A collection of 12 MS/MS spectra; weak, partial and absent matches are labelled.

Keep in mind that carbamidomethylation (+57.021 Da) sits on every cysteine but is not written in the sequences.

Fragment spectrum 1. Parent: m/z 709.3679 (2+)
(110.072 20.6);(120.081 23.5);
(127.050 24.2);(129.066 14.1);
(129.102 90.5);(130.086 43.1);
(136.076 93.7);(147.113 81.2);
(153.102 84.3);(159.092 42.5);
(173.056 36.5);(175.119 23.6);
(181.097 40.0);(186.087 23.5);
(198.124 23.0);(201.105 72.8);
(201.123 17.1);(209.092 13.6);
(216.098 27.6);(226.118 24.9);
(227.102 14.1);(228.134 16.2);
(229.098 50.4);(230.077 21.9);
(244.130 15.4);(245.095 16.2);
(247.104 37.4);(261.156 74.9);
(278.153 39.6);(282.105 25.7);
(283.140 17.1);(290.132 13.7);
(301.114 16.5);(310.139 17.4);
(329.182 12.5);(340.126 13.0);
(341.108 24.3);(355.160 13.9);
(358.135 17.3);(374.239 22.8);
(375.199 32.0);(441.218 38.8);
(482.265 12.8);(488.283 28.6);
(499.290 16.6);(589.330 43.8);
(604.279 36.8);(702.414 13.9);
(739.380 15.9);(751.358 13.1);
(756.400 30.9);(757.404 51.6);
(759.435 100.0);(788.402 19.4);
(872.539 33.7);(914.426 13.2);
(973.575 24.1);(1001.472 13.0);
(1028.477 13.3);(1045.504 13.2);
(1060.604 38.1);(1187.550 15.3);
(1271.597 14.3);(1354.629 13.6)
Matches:
1. GN[+0.9840]GQSTIGLTNLNK | 0.98
Precursor error: +0.3 ppm
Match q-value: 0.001
Matched peaks:
129.102	y1-H2O
130.086	y1-NH3
147.113	y1
173.056	b2
230.077	b3
244.130	y2-NH3
261.156	y2
301.114	internal N[+0.9840]GQ
329.182	internal LTN
340.126	b4-H2O
341.108	b4-NH3
358.135	b4
374.239	y3
488.283	y4
589.330	y5
702.414	y6
759.435	y7
973.575	y9
1060.604	y10

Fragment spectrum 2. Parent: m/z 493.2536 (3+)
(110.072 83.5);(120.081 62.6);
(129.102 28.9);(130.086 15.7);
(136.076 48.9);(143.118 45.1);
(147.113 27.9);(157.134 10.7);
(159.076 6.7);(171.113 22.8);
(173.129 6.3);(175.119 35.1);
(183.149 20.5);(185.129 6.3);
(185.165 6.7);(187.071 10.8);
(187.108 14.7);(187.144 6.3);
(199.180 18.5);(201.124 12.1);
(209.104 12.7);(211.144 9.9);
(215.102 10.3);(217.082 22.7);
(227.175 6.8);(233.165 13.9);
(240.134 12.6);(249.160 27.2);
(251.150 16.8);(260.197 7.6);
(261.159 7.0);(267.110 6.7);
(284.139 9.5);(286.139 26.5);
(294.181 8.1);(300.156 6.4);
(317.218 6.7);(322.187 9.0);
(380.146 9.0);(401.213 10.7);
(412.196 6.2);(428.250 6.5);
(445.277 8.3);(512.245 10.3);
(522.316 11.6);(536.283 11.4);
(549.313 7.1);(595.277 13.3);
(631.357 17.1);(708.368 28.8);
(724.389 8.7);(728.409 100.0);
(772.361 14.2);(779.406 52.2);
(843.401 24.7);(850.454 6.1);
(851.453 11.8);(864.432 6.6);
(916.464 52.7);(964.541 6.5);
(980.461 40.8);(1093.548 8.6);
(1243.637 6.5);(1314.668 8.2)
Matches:
1. VADVLHALM[+31.9898]SAYR | 0.80
2. another sequence or form | 0.20
Matched peaks:
110.072	immonium H
136.076	immonium Y
143.118	a2
171.113	b2
175.119	y1
286.139	b3
322.187	internal LHA
772.361	y6
843.401	y7
980.461	y8
1093.548	y9

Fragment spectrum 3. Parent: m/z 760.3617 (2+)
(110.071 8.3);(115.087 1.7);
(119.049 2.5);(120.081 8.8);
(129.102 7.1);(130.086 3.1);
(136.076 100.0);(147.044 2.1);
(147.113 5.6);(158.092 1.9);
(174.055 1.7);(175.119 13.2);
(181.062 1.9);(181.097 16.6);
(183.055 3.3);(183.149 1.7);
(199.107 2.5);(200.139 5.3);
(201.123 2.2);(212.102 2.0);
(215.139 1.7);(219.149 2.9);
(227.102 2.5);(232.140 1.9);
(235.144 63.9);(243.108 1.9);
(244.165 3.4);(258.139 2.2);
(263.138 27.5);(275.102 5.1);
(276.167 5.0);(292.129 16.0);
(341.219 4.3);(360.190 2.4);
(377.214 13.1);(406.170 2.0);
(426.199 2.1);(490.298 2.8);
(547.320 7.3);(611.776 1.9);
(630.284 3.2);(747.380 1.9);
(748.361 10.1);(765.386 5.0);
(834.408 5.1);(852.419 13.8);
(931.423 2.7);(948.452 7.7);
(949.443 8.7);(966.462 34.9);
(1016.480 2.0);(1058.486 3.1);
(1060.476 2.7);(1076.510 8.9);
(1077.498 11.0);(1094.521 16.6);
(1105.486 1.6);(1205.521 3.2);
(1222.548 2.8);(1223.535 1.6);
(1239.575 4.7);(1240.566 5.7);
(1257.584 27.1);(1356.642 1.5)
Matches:
1. YVYQNSW[+31.9898]GITTR | 0.90
Precursor error: -1.0 ppm
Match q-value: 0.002
Matched peaks:
136.076	immonium Y
158.092	y1-NH3
175.119	y1
215.139	internal IT
235.144	a2
243.108	internal QN
263.138	b2
276.167	y2
292.129	internal YQ
360.190	y3-NH3
377.214	y3
406.170	internal YQN
426.199	b3
490.298	y4
547.320	y5
747.380	y6-H2O
748.361	y6-NH3
765.386	y6
834.408	y7-H2O
852.419	y7
948.452	y8-H2O
949.443	y8-NH3
966.462	y8
1076.510	y9-H2O
1077.498	y9-NH3
1094.521	y9
1239.575	y10-H2O
1240.566	y10-NH3
1257.584	y10
1356.642	y11

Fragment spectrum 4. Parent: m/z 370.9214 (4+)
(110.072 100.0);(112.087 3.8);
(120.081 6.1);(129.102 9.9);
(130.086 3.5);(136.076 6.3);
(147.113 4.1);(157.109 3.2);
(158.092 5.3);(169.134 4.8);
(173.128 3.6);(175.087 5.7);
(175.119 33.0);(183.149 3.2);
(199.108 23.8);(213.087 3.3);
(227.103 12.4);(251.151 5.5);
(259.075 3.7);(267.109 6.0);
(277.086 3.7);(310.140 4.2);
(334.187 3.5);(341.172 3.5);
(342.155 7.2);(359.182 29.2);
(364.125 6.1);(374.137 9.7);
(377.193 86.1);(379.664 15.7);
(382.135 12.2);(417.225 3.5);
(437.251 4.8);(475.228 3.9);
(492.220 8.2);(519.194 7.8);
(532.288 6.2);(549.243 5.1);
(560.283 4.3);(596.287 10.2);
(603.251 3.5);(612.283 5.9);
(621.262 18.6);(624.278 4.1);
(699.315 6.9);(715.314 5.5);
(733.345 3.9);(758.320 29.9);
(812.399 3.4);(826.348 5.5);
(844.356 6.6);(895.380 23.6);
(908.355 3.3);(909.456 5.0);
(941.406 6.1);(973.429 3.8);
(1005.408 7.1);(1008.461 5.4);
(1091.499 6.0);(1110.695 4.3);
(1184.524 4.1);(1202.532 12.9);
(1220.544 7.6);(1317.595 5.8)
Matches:
1. VPEM[+15.9949]LHHEDW[+15.9949]R | 0.85
2. VP[+15.9949]EMLHHEDW[+15.9949]R | 0.05
Positional isomers that this scan does not fully resolve.
Precursor error: -0.0 ppm
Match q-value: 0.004
Matched peaks, assuming the first:
110.072	immonium H
112.087	immonium R-NH3
157.109	y1-H2O
158.092	y1-NH3
169.134	a2
175.119	y1
199.108	internal PE-CO
227.103	internal PE
251.151	internal LH
259.075	internal EM[+15.9949]-H2O
267.109	internal HE
277.086	internal EM[+15.9949]
359.182	y2-H2O
364.125	internal HED-H2O
374.137	internal PEM[+15.9949]
377.193	y2
379.664	y5²⁺
382.135	internal HED
492.220	y3
519.194	internal HHED
603.251	y4-H2O
621.262	y4
624.278	internal PEM[+15.9949]LH
758.320	y5
895.380	y6
1008.461	y7
1091.499	y8-CH4SO
1220.544	y9-CH4SO
1317.595	y10-CH4SO

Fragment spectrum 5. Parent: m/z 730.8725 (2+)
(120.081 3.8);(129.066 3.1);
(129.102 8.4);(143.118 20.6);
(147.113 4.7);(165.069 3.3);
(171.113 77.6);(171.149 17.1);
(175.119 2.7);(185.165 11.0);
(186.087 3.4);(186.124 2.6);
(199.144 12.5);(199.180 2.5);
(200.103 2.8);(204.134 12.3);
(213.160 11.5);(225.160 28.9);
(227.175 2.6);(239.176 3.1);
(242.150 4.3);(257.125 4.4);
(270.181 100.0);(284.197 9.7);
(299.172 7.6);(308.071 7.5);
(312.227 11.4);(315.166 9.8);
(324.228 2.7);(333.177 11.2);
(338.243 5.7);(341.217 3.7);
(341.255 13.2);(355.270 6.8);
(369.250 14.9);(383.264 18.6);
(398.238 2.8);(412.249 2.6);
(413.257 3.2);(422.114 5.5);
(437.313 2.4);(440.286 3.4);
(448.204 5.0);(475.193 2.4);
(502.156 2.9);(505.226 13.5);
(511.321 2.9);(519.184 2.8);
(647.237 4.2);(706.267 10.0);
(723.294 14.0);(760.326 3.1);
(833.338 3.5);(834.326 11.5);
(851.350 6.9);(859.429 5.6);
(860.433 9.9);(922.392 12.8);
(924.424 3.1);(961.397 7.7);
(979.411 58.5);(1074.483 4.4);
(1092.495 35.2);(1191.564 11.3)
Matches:
1. VAVVLGAQW[+31.9898]GDEGK | 0.90
Precursor error: -0.2 ppm
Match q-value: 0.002
Matched peaks:
129.066	internal GA
129.102	y1-H2O
143.118	a2
147.113	y1
171.113	b2
171.149	internal VV-CO
185.165	internal VL-CO
186.124	y2-H2O
199.144	internal VV
200.103	internal AQ
204.134	y2
213.160	internal VL
242.150	internal LGA
257.125	internal GAQ
270.181	b3
312.227	internal VVL
315.166	y3-H2O
333.177	y3
341.217	internal VLGA
341.255	a4
369.250	b4
383.264	internal AVVL
448.204	y4
475.193	internal GAQW[+31.9898]
505.226	y5
519.184	internal QW[+31.9898]GD
706.267	y6-NH3
723.294	y6
833.338	y7-H2O
834.326	y7-NH3
851.350	y7
922.392	y8
961.397	y9-H2O
979.411	y9
1074.483	y10-H2O
1092.495	y10
1191.564	y11

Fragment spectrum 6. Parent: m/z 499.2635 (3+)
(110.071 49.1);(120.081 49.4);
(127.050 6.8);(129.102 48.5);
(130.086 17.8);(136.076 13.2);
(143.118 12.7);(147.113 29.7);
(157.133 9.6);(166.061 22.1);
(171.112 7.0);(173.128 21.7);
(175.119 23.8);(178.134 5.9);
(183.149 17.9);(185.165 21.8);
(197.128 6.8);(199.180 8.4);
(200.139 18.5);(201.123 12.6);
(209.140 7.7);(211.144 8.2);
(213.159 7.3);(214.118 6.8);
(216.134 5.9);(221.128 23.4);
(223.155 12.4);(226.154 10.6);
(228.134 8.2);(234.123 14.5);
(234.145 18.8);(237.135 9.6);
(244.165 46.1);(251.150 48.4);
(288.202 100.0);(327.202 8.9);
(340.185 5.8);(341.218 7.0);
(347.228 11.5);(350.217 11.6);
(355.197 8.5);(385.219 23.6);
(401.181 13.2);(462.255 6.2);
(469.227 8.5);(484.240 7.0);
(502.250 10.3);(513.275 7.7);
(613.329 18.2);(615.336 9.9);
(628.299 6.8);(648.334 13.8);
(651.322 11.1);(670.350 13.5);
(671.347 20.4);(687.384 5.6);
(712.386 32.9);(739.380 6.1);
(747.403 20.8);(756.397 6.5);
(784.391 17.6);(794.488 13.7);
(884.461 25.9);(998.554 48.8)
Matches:
1. RLDLN[+0.9840]GNPIEEPK | 0.98
Precursor error: +0.6 ppm
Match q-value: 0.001
Matched peaks:
129.102	y1-H2O
130.086	y1-NH3
147.113	y1
226.154	y2-H2O
244.165	y2
340.185	internal PIE
355.197	y3-H2O
385.219	b3
469.227	internal PIEE
484.240	y4-H2O
502.250	y4
613.329	b5
615.336	y5
670.350	b6
712.386	y6
756.397	a7
784.391	b7

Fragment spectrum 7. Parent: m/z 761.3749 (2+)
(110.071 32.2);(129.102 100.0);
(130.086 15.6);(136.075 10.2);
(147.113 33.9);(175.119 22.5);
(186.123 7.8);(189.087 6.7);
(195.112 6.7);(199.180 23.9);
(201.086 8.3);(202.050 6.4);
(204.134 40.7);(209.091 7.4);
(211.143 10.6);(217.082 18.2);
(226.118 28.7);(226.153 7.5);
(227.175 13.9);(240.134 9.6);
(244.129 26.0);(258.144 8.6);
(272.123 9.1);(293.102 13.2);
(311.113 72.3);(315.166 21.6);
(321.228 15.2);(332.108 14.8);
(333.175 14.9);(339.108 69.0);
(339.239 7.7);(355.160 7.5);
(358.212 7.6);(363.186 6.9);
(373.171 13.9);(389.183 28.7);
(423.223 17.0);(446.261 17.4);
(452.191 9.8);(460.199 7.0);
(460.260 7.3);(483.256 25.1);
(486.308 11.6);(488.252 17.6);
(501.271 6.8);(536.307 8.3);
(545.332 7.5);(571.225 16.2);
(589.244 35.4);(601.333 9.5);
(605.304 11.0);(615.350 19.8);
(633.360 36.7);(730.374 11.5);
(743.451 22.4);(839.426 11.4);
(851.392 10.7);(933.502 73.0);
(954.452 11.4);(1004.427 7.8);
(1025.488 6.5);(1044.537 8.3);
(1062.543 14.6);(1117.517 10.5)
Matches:
1. TDDKEPTW[+3.9949]VLEGK | 0.85
2. another sequence or form | 0.15
Precursor error: -0.4 ppm
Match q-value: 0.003
Matched peaks:
129.102	y1-H2O
130.086	y1-NH3
147.113	y1
186.123	y2-H2O
189.087	a2
204.134	y2
217.082	b2
315.166	y3-H2O
332.108	b3
333.175	y3
355.160	internal DKE-H2O
373.171	internal DKE
389.183	internal PTW[+3.9949]
446.261	y4
460.199	b4
488.252	internal PTW[+3.9949]V
545.332	y5
589.244	b5
601.333	internal PTW[+3.9949]VL
730.374	internal PTW[+3.9949]VLE
933.502	y8
1044.537	y9-H2O
1062.543	y9

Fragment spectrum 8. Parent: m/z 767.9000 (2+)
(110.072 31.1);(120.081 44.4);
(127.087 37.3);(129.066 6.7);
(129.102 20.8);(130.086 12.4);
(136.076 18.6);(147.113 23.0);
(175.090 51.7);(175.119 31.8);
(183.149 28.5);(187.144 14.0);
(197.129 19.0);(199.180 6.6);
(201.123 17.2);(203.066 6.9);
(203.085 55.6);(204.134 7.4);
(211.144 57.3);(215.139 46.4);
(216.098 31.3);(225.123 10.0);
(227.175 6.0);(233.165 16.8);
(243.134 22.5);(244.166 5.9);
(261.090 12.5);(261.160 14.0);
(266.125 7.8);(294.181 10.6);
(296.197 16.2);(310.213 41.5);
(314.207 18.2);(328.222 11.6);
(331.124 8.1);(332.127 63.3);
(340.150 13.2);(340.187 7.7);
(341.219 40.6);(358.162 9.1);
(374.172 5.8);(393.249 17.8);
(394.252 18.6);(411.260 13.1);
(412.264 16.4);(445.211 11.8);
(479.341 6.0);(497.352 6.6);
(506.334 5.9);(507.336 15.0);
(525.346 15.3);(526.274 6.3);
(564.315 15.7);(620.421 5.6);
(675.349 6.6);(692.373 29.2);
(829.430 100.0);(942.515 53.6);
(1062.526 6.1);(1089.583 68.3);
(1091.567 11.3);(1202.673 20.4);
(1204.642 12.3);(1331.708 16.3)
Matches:
1. AMEIFIHQFLER at M+1 | 0.99
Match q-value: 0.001
Matched peaks:
110.072	immonium H
120.081	immonium F
175.090	a2
175.119	y1
203.085	b2
215.139	internal EI-CO
225.123	internal EI-H2O
233.165	internal IF-CO
243.134	internal EI
261.090	internal ME
261.160	internal IF
266.125	internal HQ
332.127	b3
374.172	internal MEI
445.211	b4
526.274	internal FIHQ
564.315	y4
675.349	y5-NH3
692.373	y5
829.430	y6
942.515	y7
1089.583	y8
1202.673	y9
1331.708	y10

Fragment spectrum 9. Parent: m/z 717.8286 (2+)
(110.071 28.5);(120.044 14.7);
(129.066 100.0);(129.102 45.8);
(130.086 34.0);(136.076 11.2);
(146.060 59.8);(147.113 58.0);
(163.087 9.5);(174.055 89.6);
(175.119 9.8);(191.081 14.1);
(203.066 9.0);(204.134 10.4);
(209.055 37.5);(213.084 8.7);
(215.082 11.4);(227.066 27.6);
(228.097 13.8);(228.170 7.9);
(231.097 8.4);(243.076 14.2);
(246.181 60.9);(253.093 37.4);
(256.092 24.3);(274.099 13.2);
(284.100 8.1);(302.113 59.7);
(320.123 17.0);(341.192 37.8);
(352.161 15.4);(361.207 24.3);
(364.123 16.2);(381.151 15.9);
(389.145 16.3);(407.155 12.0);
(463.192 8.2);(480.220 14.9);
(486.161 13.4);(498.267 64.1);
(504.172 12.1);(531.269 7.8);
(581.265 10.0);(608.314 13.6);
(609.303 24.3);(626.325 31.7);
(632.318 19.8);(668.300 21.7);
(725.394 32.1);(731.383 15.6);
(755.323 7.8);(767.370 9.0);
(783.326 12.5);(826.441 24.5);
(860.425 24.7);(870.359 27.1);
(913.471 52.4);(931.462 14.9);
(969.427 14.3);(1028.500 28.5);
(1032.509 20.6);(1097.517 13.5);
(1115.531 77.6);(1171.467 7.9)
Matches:
1. EW[+3.9949]SDSTVQHDVK | 0.90
Precursor error: +0.3 ppm
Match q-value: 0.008
Matched peaks:
110.071	immonium H
129.102	y1-H2O
130.086	y1-NH3
147.113	y1
203.066	internal SD
228.170	y2-H2O
246.181	y2
253.093	internal HD
302.113	b2-H2O
320.123	b2
352.161	internal HDV
361.207	y3
381.151	internal QHD
389.145	b3-H2O
407.155	b3
480.220	internal VQHD
498.267	y4
504.172	b4-H2O
608.314	y5-H2O
609.303	y5-NH3
626.325	y5
725.394	y6
826.441	y7
913.471	y8
1028.500	y9
1097.517	y10-H2O
1115.531	y10
1171.467	b10-H2O

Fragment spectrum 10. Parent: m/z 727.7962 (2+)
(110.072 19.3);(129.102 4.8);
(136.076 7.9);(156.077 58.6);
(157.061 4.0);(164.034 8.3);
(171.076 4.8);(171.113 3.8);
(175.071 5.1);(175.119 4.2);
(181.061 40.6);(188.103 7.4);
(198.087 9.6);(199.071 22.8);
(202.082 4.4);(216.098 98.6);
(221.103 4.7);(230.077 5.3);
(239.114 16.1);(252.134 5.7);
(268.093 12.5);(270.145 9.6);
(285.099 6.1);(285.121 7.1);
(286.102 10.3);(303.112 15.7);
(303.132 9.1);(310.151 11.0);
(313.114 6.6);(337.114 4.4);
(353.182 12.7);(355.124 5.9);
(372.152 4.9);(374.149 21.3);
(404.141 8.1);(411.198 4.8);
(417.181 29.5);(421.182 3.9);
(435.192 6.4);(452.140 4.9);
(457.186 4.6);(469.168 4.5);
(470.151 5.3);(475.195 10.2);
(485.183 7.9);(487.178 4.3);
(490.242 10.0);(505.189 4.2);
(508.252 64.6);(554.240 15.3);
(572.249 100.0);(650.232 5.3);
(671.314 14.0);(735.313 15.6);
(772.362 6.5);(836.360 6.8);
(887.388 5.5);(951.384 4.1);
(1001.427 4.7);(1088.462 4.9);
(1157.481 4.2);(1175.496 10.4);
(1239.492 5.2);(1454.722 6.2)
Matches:
1. SQSSNDTYPTAM[+15.9949]H | 0.99
Precursor error: -0.1 ppm
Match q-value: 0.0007
Matched peaks:
110.072	immonium H
136.076	immonium Y
156.077	y1
157.061	internal SS-H2O
175.071	internal SS
188.103	a2
198.087	b2-H2O
199.071	b2-NH3
202.082	internal SN
216.098	b2
230.077	internal ND
239.114	y2-CH4SO
252.134	internal PTA-H2O
270.145	internal PTA
285.099	y2-H2O
285.121	b3-H2O
286.102	b3-NH3
303.112	y2
303.132	b3
310.151	y3-CH4SO
372.152	b4-H2O
374.149	y3
404.141	internal SSND
411.198	y4-CH4SO
417.181	internal PTAM[+15.9949]
457.186	y4-H2O
475.195	y4
487.178	b5-NH3
508.252	y5-CH4SO
554.240	y5-H2O
572.249	y5
671.314	y6-CH4SO
735.313	y6
772.362	y7-CH4SO
836.360	y7
887.388	y8-CH4SO
951.384	y8
1001.427	y9-CH4SO
1088.462	y10-CH4SO
1175.496	y11-CH4SO
1239.492	y11

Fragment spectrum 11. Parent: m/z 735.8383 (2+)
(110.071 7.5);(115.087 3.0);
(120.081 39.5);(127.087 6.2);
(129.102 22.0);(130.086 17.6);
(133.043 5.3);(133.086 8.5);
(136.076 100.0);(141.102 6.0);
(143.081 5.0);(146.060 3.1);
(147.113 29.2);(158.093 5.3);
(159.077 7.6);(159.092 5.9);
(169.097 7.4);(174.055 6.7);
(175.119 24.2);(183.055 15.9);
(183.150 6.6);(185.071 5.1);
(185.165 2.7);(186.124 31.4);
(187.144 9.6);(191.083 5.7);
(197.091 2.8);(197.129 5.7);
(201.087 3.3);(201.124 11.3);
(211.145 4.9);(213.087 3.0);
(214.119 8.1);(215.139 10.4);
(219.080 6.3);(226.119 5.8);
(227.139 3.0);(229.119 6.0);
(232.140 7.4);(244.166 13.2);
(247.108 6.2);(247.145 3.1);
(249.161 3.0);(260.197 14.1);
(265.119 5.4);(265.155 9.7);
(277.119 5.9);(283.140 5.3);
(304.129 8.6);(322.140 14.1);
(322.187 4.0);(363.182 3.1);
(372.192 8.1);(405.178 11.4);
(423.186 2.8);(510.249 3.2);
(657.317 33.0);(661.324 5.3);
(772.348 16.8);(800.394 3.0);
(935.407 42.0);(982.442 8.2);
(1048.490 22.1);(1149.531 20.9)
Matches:
1. TGYTLYDFFMGR | 0.99
Precursor error: -2.0 ppm
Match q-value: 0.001
Matched peaks:
120.081	immonium F
136.076	immonium Y
158.093	y1-NH3
159.077	b2
175.119	y1
187.144	internal TL-CO
197.129	internal TL-H2O
215.139	internal TL
232.140	y2
247.108	internal YT-H2O
265.119	internal YT
304.129	b3-H2O
322.140	b3
363.182	y3
405.178	b4-H2O
423.186	b4
510.249	y4
657.317	y5
772.348	y6
935.407	y7
1048.490	y8
1149.531	y9

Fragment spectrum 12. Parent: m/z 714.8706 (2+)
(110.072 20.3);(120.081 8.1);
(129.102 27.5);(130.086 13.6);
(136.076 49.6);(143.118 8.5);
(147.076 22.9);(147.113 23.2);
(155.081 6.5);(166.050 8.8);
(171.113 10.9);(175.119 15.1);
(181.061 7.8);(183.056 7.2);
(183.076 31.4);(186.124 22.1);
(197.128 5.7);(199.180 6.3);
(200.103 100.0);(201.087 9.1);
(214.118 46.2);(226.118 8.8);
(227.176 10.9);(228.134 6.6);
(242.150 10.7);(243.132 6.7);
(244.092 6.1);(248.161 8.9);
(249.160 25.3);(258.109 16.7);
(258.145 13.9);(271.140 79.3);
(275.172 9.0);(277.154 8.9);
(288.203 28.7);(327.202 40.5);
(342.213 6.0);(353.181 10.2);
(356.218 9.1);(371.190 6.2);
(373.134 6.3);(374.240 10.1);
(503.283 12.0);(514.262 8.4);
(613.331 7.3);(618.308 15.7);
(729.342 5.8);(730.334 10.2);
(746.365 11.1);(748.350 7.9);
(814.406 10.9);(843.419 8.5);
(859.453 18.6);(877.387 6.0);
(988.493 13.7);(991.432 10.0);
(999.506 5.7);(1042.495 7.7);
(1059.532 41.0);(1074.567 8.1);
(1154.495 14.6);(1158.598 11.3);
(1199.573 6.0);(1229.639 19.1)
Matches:
1. AQAVAELQN[+0.9840]EVQK | 0.99
Precursor error: +0.7 ppm
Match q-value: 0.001
Matched peaks:
129.102	y1-H2O
130.086	y1-NH3
143.118	internal AV-CO
147.113	y1
171.113	internal AV
183.076	b2-NH3
200.103	b2
201.087	internal AE
228.134	internal VQ
242.150	internal LQ
243.132	internal EL
244.092	internal QN[+0.9840]
258.145	y2-NH3
271.140	b3
275.172	y2
353.181	b4-NH3
371.190	internal ELQ
373.134	internal QN[+0.9840]E
374.240	y3
503.283	y4
618.308	y5
729.342	y6-NH3
746.365	y6
859.453	y7
988.493	y8
1042.495	y9-NH3
1059.532	y9
1158.598	y10
1229.639	y11

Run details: Organisms in this study: Spodoptera frugiperda and Trichoplusia ni. Proteins were digested with trypsin. Charge deconvolution was applied to those fragments whose charge was readable.